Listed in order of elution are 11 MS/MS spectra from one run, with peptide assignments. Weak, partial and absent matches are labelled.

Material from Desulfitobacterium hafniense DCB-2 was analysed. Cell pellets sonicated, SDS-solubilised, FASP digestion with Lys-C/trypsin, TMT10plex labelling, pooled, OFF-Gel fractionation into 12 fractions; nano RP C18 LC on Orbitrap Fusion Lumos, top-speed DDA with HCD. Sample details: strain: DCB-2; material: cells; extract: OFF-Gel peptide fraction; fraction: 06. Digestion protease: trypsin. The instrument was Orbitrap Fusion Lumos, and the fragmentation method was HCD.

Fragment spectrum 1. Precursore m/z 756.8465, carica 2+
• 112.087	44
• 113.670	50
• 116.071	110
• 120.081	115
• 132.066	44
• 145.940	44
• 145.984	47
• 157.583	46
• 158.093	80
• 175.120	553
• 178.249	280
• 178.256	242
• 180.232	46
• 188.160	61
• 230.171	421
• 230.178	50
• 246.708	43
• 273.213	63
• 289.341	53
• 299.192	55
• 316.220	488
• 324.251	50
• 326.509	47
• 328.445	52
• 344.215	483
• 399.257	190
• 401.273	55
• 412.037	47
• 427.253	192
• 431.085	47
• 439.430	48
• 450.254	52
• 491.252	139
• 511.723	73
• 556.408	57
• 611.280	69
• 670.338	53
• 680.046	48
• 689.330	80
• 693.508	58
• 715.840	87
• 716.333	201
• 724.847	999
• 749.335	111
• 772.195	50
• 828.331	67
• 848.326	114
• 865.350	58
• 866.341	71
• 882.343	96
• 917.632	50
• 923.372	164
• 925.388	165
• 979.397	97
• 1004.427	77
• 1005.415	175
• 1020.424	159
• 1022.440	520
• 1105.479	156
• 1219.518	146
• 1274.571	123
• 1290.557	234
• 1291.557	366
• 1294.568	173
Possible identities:
1) [TMT6plex]-NM[Oxidation]PPGC[Carbamidomethyl]SFSDR	99%
Formula: C59[13C]4H98N17[15N]O21S2
Error: +5.6 ppm
Explained intensity: 53%
Bonds covered: 6 of 10
Assigned peaks:
| m/z | ion |
|---|---|
| 112.087 | imm. R-NH3 |
| 120.081 | imm. F |
| 158.093 | y1-NH3 |
| 175.120 | y1 |
| 230.171 | whole tag |
| 316.220 | a1 |
| 344.215 | b1 |
| 427.253 | b2-CH4SO |
| 491.252 | b2 |
| 511.723 | y9^2+ |
| 611.280 | y5 |
| 724.847 | prec-CH4SO^2+ |
| 828.331 | y7 |
| 925.388 | y8 |
| 1004.427 | y9-H2O |
| 1005.415 | y9-NH3 |
| 1022.440 | y9 |
| 1105.479 | y10-CH4SO |
| 1274.571 | b10-CH4SO |

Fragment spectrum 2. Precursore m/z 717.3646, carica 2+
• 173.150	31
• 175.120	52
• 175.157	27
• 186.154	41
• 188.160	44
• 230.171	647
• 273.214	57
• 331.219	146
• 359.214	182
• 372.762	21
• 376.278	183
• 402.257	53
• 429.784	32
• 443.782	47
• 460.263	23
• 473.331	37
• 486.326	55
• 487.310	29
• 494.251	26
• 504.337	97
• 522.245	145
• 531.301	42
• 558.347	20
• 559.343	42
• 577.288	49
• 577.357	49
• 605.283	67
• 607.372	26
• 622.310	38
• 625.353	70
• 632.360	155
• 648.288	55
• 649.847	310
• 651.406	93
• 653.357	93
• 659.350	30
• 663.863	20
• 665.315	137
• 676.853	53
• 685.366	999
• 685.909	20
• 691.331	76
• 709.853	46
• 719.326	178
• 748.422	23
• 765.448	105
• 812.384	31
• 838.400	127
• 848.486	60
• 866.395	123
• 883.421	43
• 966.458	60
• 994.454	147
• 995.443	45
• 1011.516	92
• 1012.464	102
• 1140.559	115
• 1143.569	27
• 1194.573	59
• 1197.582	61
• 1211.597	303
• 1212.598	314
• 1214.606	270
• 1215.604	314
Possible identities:
1) [TMT6plex]-EM[Dioxidation]M[Oxidation]NFQK[TMT6plex]	40%
Assigned peaks:
| m/z | ion |
|---|---|
| 230.171 | whole tag |
| 331.219 | a1 |
| 359.214 | b1 |
| 376.278 | y1 |
| 486.326 | y2-H2O |
| 487.310 | y2-NH3 |
| 494.251 | a2 |
| 504.337 | y2 |
| 522.245 | b2 |
| 605.283 | b3-CH4SO |
| 651.406 | y3 |
| 685.366 | prec-CH4SO^2+ |
| 719.326 | b4-CH4SO |
| 748.422 | y4-NH3 |
| 765.448 | y4 |
| 848.486 | y5-CH4SO |
| 866.395 | b5-CH4SO |
| 994.454 | b6-CH4SO |
| 1011.516 | y6-CH4SO |

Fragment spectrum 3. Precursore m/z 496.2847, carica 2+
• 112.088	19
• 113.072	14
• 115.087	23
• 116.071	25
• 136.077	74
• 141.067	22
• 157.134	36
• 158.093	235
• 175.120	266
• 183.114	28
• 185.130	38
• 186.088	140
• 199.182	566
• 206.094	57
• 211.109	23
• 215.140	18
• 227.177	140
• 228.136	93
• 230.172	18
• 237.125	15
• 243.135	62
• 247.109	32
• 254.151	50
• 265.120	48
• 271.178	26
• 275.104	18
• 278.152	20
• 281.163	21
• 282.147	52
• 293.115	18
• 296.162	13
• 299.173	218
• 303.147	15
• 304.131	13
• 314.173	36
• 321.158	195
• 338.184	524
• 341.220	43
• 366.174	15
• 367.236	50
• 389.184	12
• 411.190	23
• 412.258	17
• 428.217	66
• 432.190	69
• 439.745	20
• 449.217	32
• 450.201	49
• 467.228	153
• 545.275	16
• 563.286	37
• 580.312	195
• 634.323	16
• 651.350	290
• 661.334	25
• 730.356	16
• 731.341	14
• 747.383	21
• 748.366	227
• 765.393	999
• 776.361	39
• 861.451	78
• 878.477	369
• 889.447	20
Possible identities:
1) ILNALEYR	99%
Formula: C45H74N12O13
Error: +5.1 ppm
Explained intensity: 89%
Bonds covered: 7 of 7
Assigned peaks:
| m/z | ion |
|---|---|
| 112.088 | imm. R-NH3 |
| 136.077 | imm. Y |
| 157.134 | internal-AL-CO |
| 158.093 | y1-NH3 |
| 175.120 | y1 |
| 185.130 | internal-AL |
| 186.088 | internal-NA |
| 199.182 | a2 |
| 215.140 | internal-LE-CO |
| 227.177 | b2 |
| 228.136 | internal-LN |
| 243.135 | internal-LE |
| 265.120 | internal-EY-CO |
| 275.104 | internal-EY-H2O |
| 282.147 | y4-NH3^2+ |
| 293.115 | internal-EY |
| 296.162 | internal-ALE-H2O |
| 299.173 | internal-LNA |
| 314.173 | internal-ALE |
| 321.158 | y2-NH3 |
| 338.184 | y2 |
| 341.220 | b3 |
| 412.258 | b4 |
| 428.217 | internal-NALE |
| 439.745 | y7^2+ |
| 449.217 | y3-H2O |
| 450.201 | y3-NH3 |
| 467.228 | y3 |
| 563.286 | y4-NH3 |
| 580.312 | y4 |
| 634.323 | y5-NH3 |
| 651.350 | y5 |
| 747.383 | y6-H2O |
| 748.366 | y6-NH3 |
| 765.393 | y6 |
| 861.451 | y7-NH3 |
| 878.477 | y7 |

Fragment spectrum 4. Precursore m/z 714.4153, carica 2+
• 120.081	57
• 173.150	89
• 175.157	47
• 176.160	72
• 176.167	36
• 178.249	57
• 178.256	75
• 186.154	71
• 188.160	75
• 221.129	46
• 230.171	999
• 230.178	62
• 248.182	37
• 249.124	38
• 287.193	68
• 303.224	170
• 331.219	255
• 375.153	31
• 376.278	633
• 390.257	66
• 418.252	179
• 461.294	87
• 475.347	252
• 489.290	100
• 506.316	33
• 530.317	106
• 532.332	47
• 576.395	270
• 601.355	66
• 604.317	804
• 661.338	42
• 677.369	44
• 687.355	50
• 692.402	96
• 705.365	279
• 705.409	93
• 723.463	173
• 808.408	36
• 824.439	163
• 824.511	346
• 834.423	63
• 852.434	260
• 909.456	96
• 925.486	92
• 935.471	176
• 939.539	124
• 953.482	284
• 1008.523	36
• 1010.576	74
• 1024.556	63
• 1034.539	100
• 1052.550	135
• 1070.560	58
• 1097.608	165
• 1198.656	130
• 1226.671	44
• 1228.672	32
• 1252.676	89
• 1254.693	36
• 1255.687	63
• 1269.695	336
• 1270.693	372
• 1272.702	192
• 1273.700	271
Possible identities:
1) [TMT6plex]-TSADTFTVK[TMT6plex]	99%
Formula: C58[13C]8H108N12[15N]2O20
Error: +6.1 ppm
Explained intensity: 70%
Bonds covered: 8 of 8
Assigned peaks:
| m/z | ion |
|---|---|
| 120.081 | imm. F |
| 221.129 | internal-TF-CO |
| 230.171 | whole tag |
| 249.124 | internal-TF |
| 303.224 | a1 |
| 331.219 | b1 |
| 375.153 | internal-SADT |
| 376.278 | y1 |
| 390.257 | a2 |
| 418.252 | b2 |
| 461.294 | a3 |
| 475.347 | y2 |
| 489.290 | b3 |
| 576.395 | y3 |
| 604.317 | b4 |
| 677.369 | a5 |
| 687.355 | b5-H2O |
| 705.365 | b5 |
| 705.409 | prec-H2O^2+ |
| 723.463 | y4 |
| 824.439 | a6 |
| 824.511 | y5 |
| 834.423 | b6-H2O |
| 852.434 | b6 |
| 925.486 | a7 |
| 935.471 | b7-H2O |
| 939.539 | y6 |
| 953.482 | b7 |
| 1010.576 | y7 |
| 1024.556 | a8 |
| 1034.539 | b8-H2O |
| 1052.550 | b8 |
| 1097.608 | y8 |

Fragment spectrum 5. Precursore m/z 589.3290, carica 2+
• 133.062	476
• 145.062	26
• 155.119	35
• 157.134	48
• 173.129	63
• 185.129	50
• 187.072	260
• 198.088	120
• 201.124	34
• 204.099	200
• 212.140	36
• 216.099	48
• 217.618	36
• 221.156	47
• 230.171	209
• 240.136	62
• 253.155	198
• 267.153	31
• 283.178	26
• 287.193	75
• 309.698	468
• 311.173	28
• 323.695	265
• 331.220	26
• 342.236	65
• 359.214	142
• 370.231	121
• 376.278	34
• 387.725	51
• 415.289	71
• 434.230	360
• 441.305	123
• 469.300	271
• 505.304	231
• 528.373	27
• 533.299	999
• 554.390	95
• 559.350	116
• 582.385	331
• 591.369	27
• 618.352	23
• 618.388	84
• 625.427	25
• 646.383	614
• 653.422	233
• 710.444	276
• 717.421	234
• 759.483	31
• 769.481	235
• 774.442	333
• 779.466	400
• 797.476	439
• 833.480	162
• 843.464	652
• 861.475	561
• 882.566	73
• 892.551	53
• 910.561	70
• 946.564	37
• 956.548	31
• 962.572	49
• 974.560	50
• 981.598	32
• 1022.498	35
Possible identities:
1) [TMT6plex]-GM[Oxidation]VIAGSLAN	99%
Formula: C47[13C]4H89N12[15N]O16S
Error: +5.0 ppm
Explained intensity: 72%
Bonds covered: 9 of 9
Assigned peaks:
| m/z | ion |
|---|---|
| 133.062 | y1 |
| 145.062 | internal-GS |
| 157.134 | internal-IA-CO |
| 173.129 | internal-SL-CO |
| 185.129 | internal-IA |
| 187.072 | y2-NH3 |
| 198.088 | internal-AGS-H2O |
| 201.124 | internal-SL |
| 204.099 | y2 |
| 216.099 | internal-AGS |
| 230.171 | whole tag |
| 287.193 | b1 |
| 370.231 | b2-CH4SO |
| 434.230 | b2 |
| 469.300 | b3-CH4SO |
| 505.304 | a3 |
| 533.299 | b3 |
| 582.385 | b4-CH4SO |
| 618.388 | a4 |
| 646.383 | b4 |
| 653.422 | b5-CH4SO |
| 710.444 | b6-CH4SO |
| 717.421 | b5 |
| 774.442 | b6 |
| 797.476 | b7-CH4SO |
| 833.480 | a7 |
| 843.464 | b7-H2O |
| 861.475 | b7 |
| 910.561 | b8-CH4SO |
| 946.564 | a8 |
| 956.548 | b8-H2O |
| 974.560 | b8 |
| 981.598 | b9-CH4SO |

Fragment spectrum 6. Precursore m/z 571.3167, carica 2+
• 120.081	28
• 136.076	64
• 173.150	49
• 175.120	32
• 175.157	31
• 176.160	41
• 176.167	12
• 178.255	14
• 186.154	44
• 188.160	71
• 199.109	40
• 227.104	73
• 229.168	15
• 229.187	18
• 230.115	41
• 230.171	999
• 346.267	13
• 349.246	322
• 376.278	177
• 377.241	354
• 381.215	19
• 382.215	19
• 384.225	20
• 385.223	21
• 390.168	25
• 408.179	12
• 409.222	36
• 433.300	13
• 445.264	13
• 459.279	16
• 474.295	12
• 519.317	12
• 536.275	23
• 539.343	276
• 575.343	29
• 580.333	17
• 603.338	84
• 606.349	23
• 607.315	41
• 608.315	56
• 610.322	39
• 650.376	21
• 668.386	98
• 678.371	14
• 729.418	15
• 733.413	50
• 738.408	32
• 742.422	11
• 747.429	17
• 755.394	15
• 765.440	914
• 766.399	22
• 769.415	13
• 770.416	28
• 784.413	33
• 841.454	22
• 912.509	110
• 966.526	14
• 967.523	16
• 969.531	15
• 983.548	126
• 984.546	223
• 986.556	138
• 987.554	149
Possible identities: none found

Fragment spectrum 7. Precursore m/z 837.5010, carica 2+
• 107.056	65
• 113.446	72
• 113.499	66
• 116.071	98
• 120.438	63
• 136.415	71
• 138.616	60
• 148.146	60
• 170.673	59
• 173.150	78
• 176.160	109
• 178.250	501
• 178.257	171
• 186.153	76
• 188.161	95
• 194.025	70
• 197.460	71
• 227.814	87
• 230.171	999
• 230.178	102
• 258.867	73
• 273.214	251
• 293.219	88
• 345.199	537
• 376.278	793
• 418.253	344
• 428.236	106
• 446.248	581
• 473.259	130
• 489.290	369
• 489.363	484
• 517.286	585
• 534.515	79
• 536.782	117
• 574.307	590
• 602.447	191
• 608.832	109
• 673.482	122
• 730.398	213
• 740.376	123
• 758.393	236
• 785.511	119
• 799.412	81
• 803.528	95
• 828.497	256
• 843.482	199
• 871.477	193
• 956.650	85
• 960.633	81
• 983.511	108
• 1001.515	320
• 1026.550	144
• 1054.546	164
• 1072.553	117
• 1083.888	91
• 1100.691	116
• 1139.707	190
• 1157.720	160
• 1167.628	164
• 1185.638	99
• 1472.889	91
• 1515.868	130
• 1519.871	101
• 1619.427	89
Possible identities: unassigned

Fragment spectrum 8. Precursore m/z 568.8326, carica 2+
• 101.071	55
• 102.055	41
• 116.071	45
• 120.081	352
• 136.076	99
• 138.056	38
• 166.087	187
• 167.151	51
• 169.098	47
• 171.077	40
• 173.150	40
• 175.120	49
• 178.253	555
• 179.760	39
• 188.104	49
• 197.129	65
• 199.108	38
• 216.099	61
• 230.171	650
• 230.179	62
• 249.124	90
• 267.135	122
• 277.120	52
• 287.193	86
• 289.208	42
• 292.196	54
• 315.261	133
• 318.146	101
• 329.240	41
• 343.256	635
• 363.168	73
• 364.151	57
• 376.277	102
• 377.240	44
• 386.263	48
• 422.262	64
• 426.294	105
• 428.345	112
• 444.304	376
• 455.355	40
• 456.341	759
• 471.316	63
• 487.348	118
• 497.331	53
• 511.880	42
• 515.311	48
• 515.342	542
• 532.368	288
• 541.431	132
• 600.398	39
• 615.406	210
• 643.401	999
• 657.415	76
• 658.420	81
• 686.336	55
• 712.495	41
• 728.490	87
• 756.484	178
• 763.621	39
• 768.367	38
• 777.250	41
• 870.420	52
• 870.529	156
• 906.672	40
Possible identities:
1) [TMT6plex]-ITAQLNTF	99%
Formula: C49[13C]4H86N11[15N]O15
Error: +5.8 ppm
Explained intensity: 58%
Bonds covered: 7 of 7
Assigned peaks:
| m/z | ion |
|---|---|
| 101.071 | imm. Q |
| 120.081 | imm. F |
| 166.087 | y1 |
| 188.104 | internal-NT-CO |
| 216.099 | internal-NT |
| 230.171 | whole tag |
| 249.124 | y2-H2O |
| 267.135 | y2 |
| 315.261 | a1 |
| 343.256 | b1 |
| 363.168 | y3-H2O |
| 364.151 | y3-NH3 |
| 426.294 | b2-H2O |
| 444.304 | b2 |
| 487.348 | a3 |
| 497.331 | b3-H2O |
| 515.342 | b3 |
| 615.406 | a4 |
| 643.401 | b4 |
| 728.490 | a5 |
| 756.484 | b5 |
| 870.529 | b6 |

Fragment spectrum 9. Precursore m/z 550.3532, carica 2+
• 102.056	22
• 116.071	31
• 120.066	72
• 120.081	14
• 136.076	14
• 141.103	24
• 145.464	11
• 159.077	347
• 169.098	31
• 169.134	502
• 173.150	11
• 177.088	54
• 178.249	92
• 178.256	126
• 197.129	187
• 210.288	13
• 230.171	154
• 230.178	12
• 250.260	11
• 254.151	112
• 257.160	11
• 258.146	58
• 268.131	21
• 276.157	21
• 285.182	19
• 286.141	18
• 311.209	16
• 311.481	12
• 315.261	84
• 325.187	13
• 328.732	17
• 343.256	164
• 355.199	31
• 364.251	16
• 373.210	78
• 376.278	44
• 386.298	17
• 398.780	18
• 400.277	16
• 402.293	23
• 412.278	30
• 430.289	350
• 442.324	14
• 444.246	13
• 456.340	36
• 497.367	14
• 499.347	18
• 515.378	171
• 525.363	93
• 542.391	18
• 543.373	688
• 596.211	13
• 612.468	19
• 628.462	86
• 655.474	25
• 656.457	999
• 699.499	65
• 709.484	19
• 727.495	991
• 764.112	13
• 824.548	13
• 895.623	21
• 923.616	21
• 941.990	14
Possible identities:
1) [TMT6plex]-ISILAPVGT	99%
Formula: C48[13C]4H91N10[15N]O14
Error: +6.1 ppm
Explained intensity: 88%
Bonds covered: 8 of 8
Assigned peaks:
| m/z | ion |
|---|---|
| 102.056 | y1-H2O |
| 120.066 | y1 |
| 141.103 | internal-AP-CO |
| 159.077 | y2-H2O |
| 169.098 | internal-AP |
| 169.134 | internal-PV-CO |
| 177.088 | y2 |
| 197.129 | internal-PV |
| 230.171 | whole tag |
| 254.151 | internal-PVG |
| 258.146 | y3-H2O |
| 276.157 | y3 |
| 315.261 | a1 |
| 325.187 | internal-APVG |
| 343.256 | b1 |
| 355.199 | y4-H2O |
| 373.210 | y4 |
| 402.293 | a2 |
| 412.278 | b2-H2O |
| 430.289 | b2 |
| 444.246 | y5 |
| 515.378 | a3 |
| 525.363 | b3-H2O |
| 543.373 | b3 |
| 628.462 | a4 |
| 656.457 | b4 |
| 699.499 | a5 |
| 709.484 | b5-H2O |
| 727.495 | b5 |
| 824.548 | b6 |
| 895.623 | a7 |
| 923.616 | b7 |

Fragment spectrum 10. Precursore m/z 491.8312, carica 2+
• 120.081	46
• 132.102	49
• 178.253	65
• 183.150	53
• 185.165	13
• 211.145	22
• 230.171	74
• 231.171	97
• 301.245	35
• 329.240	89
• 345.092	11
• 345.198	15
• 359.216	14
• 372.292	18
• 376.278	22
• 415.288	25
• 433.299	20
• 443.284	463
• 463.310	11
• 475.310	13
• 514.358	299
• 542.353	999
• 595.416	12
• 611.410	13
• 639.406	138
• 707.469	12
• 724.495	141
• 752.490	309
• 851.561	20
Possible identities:
1) [TMT6plex]-VNVPIVL	98%
Formula: C44[13C]4H84N9[15N]O11
Error: +5.4 ppm
Explained intensity: 91%
Bonds covered: 6 of 6
Assigned peaks:
| m/z | ion |
|---|---|
| 132.102 | y1 |
| 183.150 | internal-PI-CO |
| 211.145 | internal-PI |
| 230.171 | whole tag |
| 231.171 | y2 |
| 301.245 | a1 |
| 329.240 | b1 |
| 415.288 | a2 |
| 443.284 | b2 |
| 514.358 | a3 |
| 542.353 | b3 |
| 611.410 | a4 |
| 639.406 | b4 |
| 724.495 | a5 |
| 752.490 | b5 |
| 851.561 | b6 |

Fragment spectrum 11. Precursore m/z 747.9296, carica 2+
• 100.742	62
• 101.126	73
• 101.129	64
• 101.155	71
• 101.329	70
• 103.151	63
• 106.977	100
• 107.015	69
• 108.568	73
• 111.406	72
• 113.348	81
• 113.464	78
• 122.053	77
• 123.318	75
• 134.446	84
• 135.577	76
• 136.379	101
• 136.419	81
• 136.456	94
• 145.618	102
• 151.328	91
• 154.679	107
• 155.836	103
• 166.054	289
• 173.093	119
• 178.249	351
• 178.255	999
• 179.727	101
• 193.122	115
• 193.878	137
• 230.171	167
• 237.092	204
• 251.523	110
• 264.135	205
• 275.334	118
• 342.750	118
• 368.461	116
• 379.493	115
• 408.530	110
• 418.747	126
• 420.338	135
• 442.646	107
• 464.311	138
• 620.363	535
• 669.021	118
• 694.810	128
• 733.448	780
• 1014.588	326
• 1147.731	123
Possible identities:
1) [TMT6plex]-YVQIPTTLLAM[Oxidation]	45%
Assigned peaks:
| m/z | ion |
|---|---|
| 166.054 | y1 |
| 173.093 | y2-CH4SO |
| 230.171 | whole tag |
| 237.092 | y2 |
| 464.311 | a2 |
| 620.363 | b3 |
| 733.448 | b4 |
| 1014.588 | b7-H2O |